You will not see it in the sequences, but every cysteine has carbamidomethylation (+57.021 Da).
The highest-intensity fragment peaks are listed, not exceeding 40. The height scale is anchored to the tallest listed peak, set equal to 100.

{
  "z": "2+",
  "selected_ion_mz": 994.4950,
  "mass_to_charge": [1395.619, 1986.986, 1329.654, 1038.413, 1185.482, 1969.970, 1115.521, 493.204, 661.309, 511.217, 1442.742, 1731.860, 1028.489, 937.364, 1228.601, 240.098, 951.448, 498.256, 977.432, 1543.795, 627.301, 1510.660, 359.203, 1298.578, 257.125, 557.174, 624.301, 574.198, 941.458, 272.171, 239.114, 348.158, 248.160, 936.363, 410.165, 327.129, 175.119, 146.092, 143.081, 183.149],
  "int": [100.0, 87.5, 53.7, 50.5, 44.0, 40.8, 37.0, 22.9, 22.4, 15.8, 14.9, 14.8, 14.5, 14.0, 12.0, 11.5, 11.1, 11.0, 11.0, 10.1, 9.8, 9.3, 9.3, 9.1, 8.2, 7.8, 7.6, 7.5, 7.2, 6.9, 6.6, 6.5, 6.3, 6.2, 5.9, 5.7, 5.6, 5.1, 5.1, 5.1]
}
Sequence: QQSTTITLSSSNIESYTK
Match probability: 0.99
Molecular formula: C83H138N22O34; Mass error: +0.4 ppm; Intensity explained: 30%; Source protein: Dolichyl-diphosphooligosaccharide--protein glycosyltransferase subunit 1 (NEMVEDRAFT_v1g241029, A7RVR9); Residues: 167-184; Residues whose order the peaks leave open: S3-T4, S11-I13, S15-Y16, T17-K18
Marked peaks:
| m/z | ion |
|---|---|
| 1329.65 | y12 |
| 1115.52 | y10 |
| 1442.74 | y13 |
| 1731.86 | y16 |
| 1028.49 | y9 |
| 1228.60 | y11 |
| 240.10 | b2-NH3 |
| 498.26 | y4 |
| 1543.80 | y14 |
| 627.30 | y5 |
| 257.13 | b2 |
| 941.46 | y8 |
| 239.11 | b2-H2O |
| 248.16 | y2 |
| 327.13 | b3-NH3 |

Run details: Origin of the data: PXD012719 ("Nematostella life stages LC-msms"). The biological source of the sample is Nematostella vectensis. Digestion protease: trypsin. Instrument of acquisition: Q Exactive. Note that fragments of known charge are reported as if singly charged.